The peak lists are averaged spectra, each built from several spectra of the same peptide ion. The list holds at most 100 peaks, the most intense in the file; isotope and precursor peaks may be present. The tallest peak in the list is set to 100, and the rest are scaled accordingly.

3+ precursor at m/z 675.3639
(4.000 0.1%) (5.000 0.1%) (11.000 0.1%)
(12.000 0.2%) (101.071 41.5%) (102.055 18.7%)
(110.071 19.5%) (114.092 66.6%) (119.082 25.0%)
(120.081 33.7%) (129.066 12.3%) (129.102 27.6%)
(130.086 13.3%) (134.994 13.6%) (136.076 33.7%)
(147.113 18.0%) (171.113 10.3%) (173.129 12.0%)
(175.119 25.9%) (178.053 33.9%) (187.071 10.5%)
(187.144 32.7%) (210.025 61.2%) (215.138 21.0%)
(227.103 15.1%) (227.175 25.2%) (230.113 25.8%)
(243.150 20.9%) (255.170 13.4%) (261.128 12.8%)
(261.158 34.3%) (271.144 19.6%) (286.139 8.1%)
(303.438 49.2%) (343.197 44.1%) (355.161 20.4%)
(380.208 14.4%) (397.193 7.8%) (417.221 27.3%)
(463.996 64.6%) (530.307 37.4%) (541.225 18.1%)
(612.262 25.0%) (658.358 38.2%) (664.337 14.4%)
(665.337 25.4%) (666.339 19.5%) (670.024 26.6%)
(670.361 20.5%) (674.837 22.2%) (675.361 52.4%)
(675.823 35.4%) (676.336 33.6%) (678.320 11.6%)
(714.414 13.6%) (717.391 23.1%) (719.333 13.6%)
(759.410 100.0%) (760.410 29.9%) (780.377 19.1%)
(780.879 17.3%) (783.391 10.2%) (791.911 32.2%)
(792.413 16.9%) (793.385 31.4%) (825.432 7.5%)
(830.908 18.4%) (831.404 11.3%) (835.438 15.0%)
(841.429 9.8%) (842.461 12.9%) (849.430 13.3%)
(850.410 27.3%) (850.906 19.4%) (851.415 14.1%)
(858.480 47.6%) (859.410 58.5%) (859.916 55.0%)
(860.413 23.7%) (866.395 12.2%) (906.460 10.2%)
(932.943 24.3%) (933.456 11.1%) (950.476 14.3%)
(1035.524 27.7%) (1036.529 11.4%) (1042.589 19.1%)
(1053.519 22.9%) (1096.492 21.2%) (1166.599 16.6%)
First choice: TLQVPEQGEALVTQINQR
How sure: 99%
Mods: none
Order not fixed by the main ion series: T1-L2, P5-E9, N16-Q17
Explained peaks: 101.071: Imm-Q, 102.055: Imm-E, 175.119: y1, 187.144: a2, 215.138: b2, 343.197: b3, 355.161: int PEQ, 380.208: y6(2+), 417.221: y3, 530.307: y4, 541.225: int PEQGE, 612.262: int PEQGEA, 658.358: y5, 675.361: parent(3+), 759.410: y6, 760.410: y6 isotope, 783.391: y14-NH3(2+), 791.911: y14(2+), 792.413: y14(2+) isotope, 835.438: b8-H2O, 841.429: y15(2+), 858.480: y7, 1035.524: b10-H2O, 1036.529: b10-H2O isotope, 1042.589: y9, 1053.519: b10, 1166.599: b11

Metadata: Taxonomy: Escherichia coli. For these spectra the fragmentation method was HCD.